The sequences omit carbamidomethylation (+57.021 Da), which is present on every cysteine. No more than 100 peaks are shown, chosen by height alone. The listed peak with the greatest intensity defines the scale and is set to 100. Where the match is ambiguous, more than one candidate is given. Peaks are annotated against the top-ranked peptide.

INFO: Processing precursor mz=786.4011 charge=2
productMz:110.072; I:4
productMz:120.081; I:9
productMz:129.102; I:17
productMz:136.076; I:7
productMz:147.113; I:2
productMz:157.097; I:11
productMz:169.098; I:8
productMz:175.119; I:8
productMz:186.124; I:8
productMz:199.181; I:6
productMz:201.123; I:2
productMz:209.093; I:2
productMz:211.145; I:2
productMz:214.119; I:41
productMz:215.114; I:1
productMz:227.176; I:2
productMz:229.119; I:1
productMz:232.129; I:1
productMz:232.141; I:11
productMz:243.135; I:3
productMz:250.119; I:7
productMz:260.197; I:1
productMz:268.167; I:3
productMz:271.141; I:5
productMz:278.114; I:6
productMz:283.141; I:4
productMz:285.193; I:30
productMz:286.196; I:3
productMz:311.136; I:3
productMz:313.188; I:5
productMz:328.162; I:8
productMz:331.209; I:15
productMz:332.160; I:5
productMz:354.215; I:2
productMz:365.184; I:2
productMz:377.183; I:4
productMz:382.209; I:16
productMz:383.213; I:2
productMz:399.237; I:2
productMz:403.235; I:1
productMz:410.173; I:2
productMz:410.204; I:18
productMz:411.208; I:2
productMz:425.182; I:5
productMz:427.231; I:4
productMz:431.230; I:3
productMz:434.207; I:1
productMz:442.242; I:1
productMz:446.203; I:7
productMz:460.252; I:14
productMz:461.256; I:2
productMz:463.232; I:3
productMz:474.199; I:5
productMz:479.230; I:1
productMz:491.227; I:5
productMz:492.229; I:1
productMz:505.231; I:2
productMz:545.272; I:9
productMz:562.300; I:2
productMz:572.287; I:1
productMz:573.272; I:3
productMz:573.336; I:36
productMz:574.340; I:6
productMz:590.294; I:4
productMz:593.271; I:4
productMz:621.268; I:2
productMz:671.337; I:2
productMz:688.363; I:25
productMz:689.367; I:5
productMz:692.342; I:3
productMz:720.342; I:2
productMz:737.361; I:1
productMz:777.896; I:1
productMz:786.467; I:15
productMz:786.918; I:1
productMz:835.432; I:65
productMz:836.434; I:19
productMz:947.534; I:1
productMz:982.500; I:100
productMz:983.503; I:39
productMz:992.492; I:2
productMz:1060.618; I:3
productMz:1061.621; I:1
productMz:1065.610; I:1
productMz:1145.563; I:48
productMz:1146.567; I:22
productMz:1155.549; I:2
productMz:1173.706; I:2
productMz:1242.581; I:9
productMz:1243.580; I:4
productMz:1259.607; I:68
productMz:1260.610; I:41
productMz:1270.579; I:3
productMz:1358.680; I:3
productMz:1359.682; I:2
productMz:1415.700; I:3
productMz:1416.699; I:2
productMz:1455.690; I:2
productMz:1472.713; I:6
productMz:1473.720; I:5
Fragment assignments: 120.081 (F immonium), 129.102 (a_2), 136.076 (Y immonium), 157.097 (b_2), 175.119 (y_1), 186.124 (a_3), 201.123 (int. DI-CO), 214.119 (b_3), 215.114 (y_2-NH3), 229.119 (int. DI), 232.141 (y_2), 243.135 (int. IE), 250.119 (int. NY-CO), 271.141 (int. GVN), 278.114 (int. NY), 285.193 (a_4), 286.196 (a_4 isotope), 313.188 (b_4), 328.162 (int. GGVN), 331.209 (y_3), 377.183 (int. VNY), 399.237 (a_5), 410.173 (int. FFD), 410.204 (b_5-NH3), 411.208 (b_5-NH3 isotope), 425.182 (int. NYF), 427.231 (b_5), 434.207 (int. GVNY), 442.242 (y_4-H2O), 460.252 (y_4), 461.256 (y_4 isotope), 505.231 (int. FDIE), 562.300 (a_6), 572.287 (b_6-H2O), 573.272 (b_6-NH3), 573.336 (y_5), 574.340 (y_5 isotope), 590.294 (b_6), 671.337 (y_6-NH3), 688.363 (y_6), 689.367 (y_6 isotope), 720.342 (b_7-NH3), 737.361 (b_7), 835.432 (y_7), 836.434 (y_7 isotope), 982.500 (y_8), 983.503 (y_8 isotope), 1145.563 (y_9), 1146.567 (y_9 isotope), 1242.581 (y_10-NH3), 1243.580 (y_10-NH3 isotope), 1259.607 (y_10), 1260.610 (y_10 isotope), 1358.680 (y_11), 1359.682 (y_11 isotope), 1415.700 (y_12), 1416.699 (y_12 isotope), 1455.690 (y_13-NH3), 1472.713 (y_13), 1473.720 (y_13 isotope)
Top hit: VGGVNYFFDIEVGR [99%]
Formula: C73H106N18O21
Calculated mass: 1570.7780 Da
Intensity explained: 85%
Cleavages seen: 13 of 13
Protein's organism: Homo sapiens
Neutral mass: 1570.788 Da
Order not fixed by the main ion series: none

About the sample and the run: The sample was obtained from Homo sapiens. Recorded for this sample: material: stimulated saliva; extract: LysC and trypsin digest; method: nano-LC C18 reversed phase, Q Exactive HF, top12 DDA HCD. Fragmented by HCD.